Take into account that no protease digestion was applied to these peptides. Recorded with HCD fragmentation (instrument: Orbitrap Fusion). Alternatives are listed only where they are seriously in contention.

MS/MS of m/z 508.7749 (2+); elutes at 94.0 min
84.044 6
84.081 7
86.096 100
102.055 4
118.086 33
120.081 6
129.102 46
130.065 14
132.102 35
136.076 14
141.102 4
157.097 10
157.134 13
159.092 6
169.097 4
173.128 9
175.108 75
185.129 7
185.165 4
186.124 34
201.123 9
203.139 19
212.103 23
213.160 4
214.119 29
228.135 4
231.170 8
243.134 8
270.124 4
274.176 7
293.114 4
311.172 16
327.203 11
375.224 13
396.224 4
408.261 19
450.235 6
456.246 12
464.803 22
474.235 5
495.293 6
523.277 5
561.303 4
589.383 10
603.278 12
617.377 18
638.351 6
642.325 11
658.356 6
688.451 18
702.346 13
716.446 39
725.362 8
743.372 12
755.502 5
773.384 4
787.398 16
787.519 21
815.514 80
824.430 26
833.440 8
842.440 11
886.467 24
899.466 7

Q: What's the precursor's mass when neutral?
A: 1015.535 Da, found by subtracting 1.00728 from the m/z and multiplying the difference by 2.

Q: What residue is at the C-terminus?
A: Residue: valine (V).

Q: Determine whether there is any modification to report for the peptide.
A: No, none to report.

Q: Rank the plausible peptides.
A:
1. NVIEWTVGV [0.99]

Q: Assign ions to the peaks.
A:
- 118.086: y1
- 175.108: y2
- 274.176: y3
- 375.224: y4
- 561.303: y5
- 214.119: b2
- 327.203: b3
- 456.246: b4
- 642.325: b5
- 743.372: b6
- 842.440: b7
- 899.466: b8
- 157.097: y2-H2O
- 725.362: b6-H2O
- 824.430: b7-H2O
- 186.124: a2
- 84.044: imm(E-H2O)
- 86.096: imm(L/I)
- 102.055: imm(E)
- 159.092: imm(W)

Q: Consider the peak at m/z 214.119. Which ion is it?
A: The ion b2 accounts for m/z 214.119: the first 2 residues (NV), charge 1+.